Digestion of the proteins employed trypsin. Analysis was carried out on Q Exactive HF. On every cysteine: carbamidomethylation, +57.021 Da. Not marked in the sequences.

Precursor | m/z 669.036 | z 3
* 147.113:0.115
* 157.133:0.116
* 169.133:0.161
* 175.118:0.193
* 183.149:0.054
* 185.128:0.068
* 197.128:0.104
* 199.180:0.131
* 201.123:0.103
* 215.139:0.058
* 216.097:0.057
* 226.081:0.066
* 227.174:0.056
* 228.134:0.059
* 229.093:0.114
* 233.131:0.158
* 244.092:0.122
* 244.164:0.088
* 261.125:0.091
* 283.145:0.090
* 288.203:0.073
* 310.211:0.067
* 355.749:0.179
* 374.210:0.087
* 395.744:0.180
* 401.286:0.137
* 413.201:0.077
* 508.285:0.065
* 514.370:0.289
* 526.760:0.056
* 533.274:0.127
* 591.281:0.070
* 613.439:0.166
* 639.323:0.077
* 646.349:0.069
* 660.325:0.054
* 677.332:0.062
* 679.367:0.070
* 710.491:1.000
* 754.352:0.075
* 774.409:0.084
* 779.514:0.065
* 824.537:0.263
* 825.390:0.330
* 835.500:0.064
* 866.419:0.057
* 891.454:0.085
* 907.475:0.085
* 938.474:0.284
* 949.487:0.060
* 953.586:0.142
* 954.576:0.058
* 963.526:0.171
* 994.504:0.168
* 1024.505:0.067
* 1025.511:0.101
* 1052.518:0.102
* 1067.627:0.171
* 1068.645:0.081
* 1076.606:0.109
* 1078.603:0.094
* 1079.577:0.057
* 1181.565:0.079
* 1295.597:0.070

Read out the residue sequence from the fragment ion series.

Precursor: m/z 669.036; charge: 3+; neutral mass: 2004.086 Da.

Stepping through the y ions from the C-terminus, beginning from water plus a proton (19.018):
y1 175.118: +156.100 = R
y2 288.203: +113.085 = L/I
y3 401.286: +113.083 = L/I
y4 514.370: +113.084 = L/I
y5 613.439: +99.069 = V
y6 710.491: +97.052 = P
y7 824.537: +114.046 = N
y8 953.586: +129.049 = E
y9 1067.627: +114.041 = N
Interval from the last y ion to the full peptide (MH+): 937.47 = a gap (residues unknown)

b ladder, starting at 1.007 for a proton, read from the N-terminus:
b(n) 508.285: +507.278 = a gap (residues unknown)
b(n) 639.323: +131.038 = M
b(n) 754.352: +115.029 = D
b(n) 825.390: +71.038 = A
b(n) 938.474: +113.084 = L/I
b(n) 1052.518: +114.044 = N
b(n) 1181.565: +129.047 = E
b(n) 1295.597: +114.032 = N

Together the steps give <gap 507.278>MDALNENPVLLLR, with each open stretch written as its mass. Read L as L or I.

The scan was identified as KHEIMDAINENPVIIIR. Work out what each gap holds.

KHEI weighs 507.281, for the gap of 507.278.
Its calculated mass is 2004.083 Da, and the precursor gives 2004.086.

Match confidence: 99%
Matched peaks:
175.118	y1
288.203	y2
401.286	y3
514.370	y4
613.439	y5
710.491	y6
355.749	y6++
824.537	y7
953.586	y8
1067.627	y9
508.285	b4
639.323	b5
754.352	b6
825.390	b7
413.201	b7++
938.474	b8
1052.518	b9
526.760	b9++
1181.565	b10
591.281	b10++
1295.597	b11
907.475	b16-NH3++
157.133	int(AI-CO)
169.133	int(PV-CO)
185.128	int(AI)
197.128	int(PV)
199.180	int(II-CO)
216.097	int(NE-CO)
226.081	int(NE-H2O)
227.174	int(II)
228.134	int(IN)
244.092	int(NE)
310.211	int(PVI)